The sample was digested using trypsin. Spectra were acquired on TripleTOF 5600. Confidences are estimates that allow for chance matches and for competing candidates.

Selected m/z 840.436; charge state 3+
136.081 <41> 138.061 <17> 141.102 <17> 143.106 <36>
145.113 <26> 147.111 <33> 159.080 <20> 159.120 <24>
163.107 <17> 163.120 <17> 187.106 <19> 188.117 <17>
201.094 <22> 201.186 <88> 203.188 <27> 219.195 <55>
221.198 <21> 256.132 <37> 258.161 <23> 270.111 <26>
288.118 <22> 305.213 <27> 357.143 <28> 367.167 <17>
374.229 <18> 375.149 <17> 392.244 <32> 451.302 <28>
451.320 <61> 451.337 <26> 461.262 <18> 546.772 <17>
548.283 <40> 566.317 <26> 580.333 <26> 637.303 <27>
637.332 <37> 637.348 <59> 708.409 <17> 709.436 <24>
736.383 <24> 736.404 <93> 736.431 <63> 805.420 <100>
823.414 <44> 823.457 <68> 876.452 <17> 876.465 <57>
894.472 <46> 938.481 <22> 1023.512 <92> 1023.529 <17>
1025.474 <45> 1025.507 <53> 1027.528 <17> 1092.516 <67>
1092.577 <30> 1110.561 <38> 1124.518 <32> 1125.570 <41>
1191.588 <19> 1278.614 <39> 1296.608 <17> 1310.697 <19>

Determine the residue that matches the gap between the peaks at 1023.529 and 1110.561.
The spacing of 87.032 matches serine (S), whose residue mass is 87.032.

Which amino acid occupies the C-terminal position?
Residue: lysine (K).

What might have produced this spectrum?
  [+304.2054]-SSSAVSAESVSVVSNDEEK[+304.2054] [confident, 99%]

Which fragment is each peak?
y1 = 451.320, y5 = 938.481, y6 = 1025.507, y9 = 1310.697, b1 = 392.244, b3 = 566.317, b4 = 637.348, b5 = 736.404, b6 = 823.457, b7 = 894.472, b8 = 1023.529, b9 = 1110.561, b2-H2O = 461.262, b6-H2O = 805.420, b7-H2O = 876.465, internal SAE-H2O = 270.111, internal SAE = 288.118, internal SAES = 375.149, tag ion = 305.213

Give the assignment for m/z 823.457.
m/z 823.457 is due to b6, that is, the first 6 residues (SSSAVS), charge 1+.

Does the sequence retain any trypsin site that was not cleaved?
No.